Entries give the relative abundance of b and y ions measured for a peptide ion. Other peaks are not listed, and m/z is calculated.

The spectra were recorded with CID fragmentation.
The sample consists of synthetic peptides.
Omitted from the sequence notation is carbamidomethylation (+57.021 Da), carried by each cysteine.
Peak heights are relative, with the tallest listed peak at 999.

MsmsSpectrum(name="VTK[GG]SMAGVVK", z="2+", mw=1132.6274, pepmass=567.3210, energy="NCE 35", peaks={201.12: (40, "b2"), 246.18: (100, "y2"), 345.25: (20, "y3"), 402.27: (120, "y4"), 443.26: (220, "b3"), 444.73: (40, "b8(2+)"), 467.26: (999, "y8(2+)"), 473.31: (120, "y5"), 494.27: (20, "b9(2+)"), 517.79: (490, "y9(2+)"), 530.29: (60, "b4"), 604.35: (120, "y6"), 661.33: (60, "b5"), 691.38: (589, "y7"), 732.37: (60, "b6"), 789.39: (20, "b7"), 888.46: (120, "b8"), 933.52: (210, "y8"), 987.53: (140, "b9"), 1034.57: (10, "y9")})

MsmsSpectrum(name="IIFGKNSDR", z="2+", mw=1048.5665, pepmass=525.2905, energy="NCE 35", peaks={175.12: (60, "y1"), 227.18: (100, "b2"), 310.16: (20, "y5(2+)"), 338.67: (20, "y6(2+)"), 374.24: (30, "b3"), 377.18: (20, "y3"), 412.21: (999, "y7(2+)"), 431.27: (20, "b4"), 468.75: (210, "y8(2+)"), 491.22: (130, "y4"), 559.36: (20, "b5"), 619.32: (50, "y5"), 676.34: (220, "y6"), 823.41: (559, "y7"), 875.46: (120, "b8")})

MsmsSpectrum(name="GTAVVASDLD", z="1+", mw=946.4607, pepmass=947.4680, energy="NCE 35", peaks={329.18: (10, "b4"), 428.25: (70, "b5"), 499.29: (110, "b6"), 520.22: (70, "y5"), 586.32: (70, "b7"), 619.29: (200, "y6"), 701.35: (300, "b8"), 718.36: (50, "y7"), 789.40: (20, "y8"), 814.43: (999, "b9")})